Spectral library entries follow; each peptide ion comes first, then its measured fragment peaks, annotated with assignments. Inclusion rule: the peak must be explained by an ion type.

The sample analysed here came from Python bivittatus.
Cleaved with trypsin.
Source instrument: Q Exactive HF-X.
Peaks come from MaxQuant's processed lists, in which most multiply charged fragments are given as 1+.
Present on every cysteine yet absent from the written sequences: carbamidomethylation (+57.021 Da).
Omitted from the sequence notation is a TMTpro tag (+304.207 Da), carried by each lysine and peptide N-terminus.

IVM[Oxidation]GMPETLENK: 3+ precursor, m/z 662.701
mz=177.069, i=1.9, annotation=int(M[Oxidation]G-CO)
mz=187.144, i=11.6, annotation=int(TL-CO)
mz=197.129, i=1.3, annotation=int(TL-H2O)
mz=199.108, i=17.8, annotation=int(PE-CO)
mz=205.064, i=5.1, annotation=int(M[Oxidation]G)
mz=213.087, i=3.2, annotation=int(ET-H2O)
mz=215.139, i=9.4, annotation=int(TL)
mz=216.098, i=1.4, annotation=int(EN-CO)
mz=226.082, i=2.3, annotation=int(EN-H2O)
mz=227.103, i=34.6, annotation=int(PE)
mz=231.097, i=2.1, annotation=int(ET)
mz=243.134, i=3.0, annotation=int(LE)
mz=244.093, i=2.3, annotation=int(EN)
mz=304.132, i=2.5, annotation=int(VM[Oxidation]G)
mz=305.215, i=24.9, annotation=cleaved tag
mz=310.140, i=51.9, annotation=int(PET-H2O)
mz=326.171, i=1.3, annotation=int(ETL-H2O)
mz=328.151, i=33.4, annotation=int(PET)
mz=344.182, i=1.9, annotation=int(ETL)
mz=390.304, i=16.2, annotation=a1+
mz=418.299, i=39.7, annotation=b1+
mz=441.235, i=2.7, annotation=int(PETL)
mz=451.320, i=39.2, annotation=y1+
mz=489.372, i=4.0, annotation=a2+
mz=517.367, i=41.9, annotation=b2+
mz=547.353, i=1.2, annotation=y2-H2O+
mz=548.336, i=7.4, annotation=y2-NH3+
mz=565.364, i=52.5, annotation=y2+
mz=570.277, i=3.4, annotation=int(PETLE)
mz=600.405, i=6.2, annotation=b3-CH4SO+
mz=657.426, i=23.0, annotation=b4-CH4SO+
mz=664.402, i=45.4, annotation=b3+
mz=676.396, i=7.0, annotation=y3-H2O+
mz=677.380, i=5.1, annotation=y3-NH3+
mz=694.406, i=48.1, annotation=y3+
mz=721.424, i=100.0, annotation=b4+
mz=788.466, i=26.0, annotation=b5-CH4SO+
mz=807.491, i=15.7, annotation=y4+
mz=824.470, i=26.6, annotation=a5+
mz=852.465, i=84.8, annotation=b5+
mz=891.517, i=2.1, annotation=y5-NH3+
mz=908.538, i=11.6, annotation=y5+
mz=1014.562, i=1.7, annotation=b7-CH4SO+
mz=1019.570, i=3.7, annotation=y6-H2O+
mz=1037.580, i=2.8, annotation=y6+
mz=1116.618, i=10.6, annotation=y7-H2O+
mz=1134.634, i=16.9, annotation=y7+
Probability correct: 0.99

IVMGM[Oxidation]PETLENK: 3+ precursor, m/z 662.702
mz=187.144, i=9.2, annotation=int(TL-CO)
mz=189.069, i=1.3, annotation=int(MG)
mz=197.128, i=1.2, annotation=int(TL-H2O)
mz=199.108, i=18.6, annotation=int(PE-CO)
mz=205.064, i=2.4, annotation=int(GM[Oxidation])
mz=213.087, i=2.6, annotation=int(ET-H2O)
mz=215.139, i=6.2, annotation=int(TL)
mz=227.103, i=29.5, annotation=int(PE)
mz=231.098, i=1.9, annotation=int(ET)
mz=243.134, i=2.8, annotation=int(LE)
mz=245.095, i=1.0, annotation=int(M[Oxidation]P)
mz=288.137, i=1.2, annotation=int(VMG)
mz=305.214, i=22.6, annotation=cleaved tag
mz=310.140, i=50.2, annotation=int(PET-H2O)
mz=328.150, i=29.7, annotation=int(PET)
mz=336.103, i=1.7, annotation=int(MGM[Oxidation])
mz=344.181, i=1.3, annotation=int(ETL)
mz=390.303, i=16.8, annotation=a1+
mz=418.299, i=41.4, annotation=b1+
mz=441.234, i=2.0, annotation=int(PETL)
mz=451.320, i=29.7, annotation=y1+
mz=489.373, i=2.9, annotation=a2+
mz=517.367, i=44.4, annotation=b2+
mz=548.337, i=6.0, annotation=y2-NH3+
mz=565.363, i=48.1, annotation=y2+
mz=570.277, i=2.4, annotation=int(PETLE)
mz=620.412, i=2.7, annotation=a3+
mz=648.407, i=24.6, annotation=b3+
mz=676.395, i=6.8, annotation=y3-H2O+
mz=677.381, i=4.8, annotation=y3-NH3+
mz=694.406, i=40.6, annotation=y3+
mz=705.428, i=100.0, annotation=b4+
mz=788.465, i=33.6, annotation=b5-CH4SO+
mz=807.491, i=16.8, annotation=y4+
mz=852.464, i=93.3, annotation=b5+
mz=890.528, i=1.7, annotation=y5-H2O+
mz=891.517, i=2.1, annotation=y5-NH3+
mz=908.534, i=20.0, annotation=y5+
mz=1014.559, i=7.8, annotation=b7-CH4SO+
mz=1019.568, i=2.1, annotation=y6-H2O+
mz=1037.580, i=1.5, annotation=y6+
mz=1078.560, i=1.0, annotation=b7+
mz=1116.616, i=11.2, annotation=y7-H2O+
mz=1134.632, i=7.8, annotation=y7+
mz=1161.594, i=2.3, annotation=b8-H2O+
Probability correct: 0.99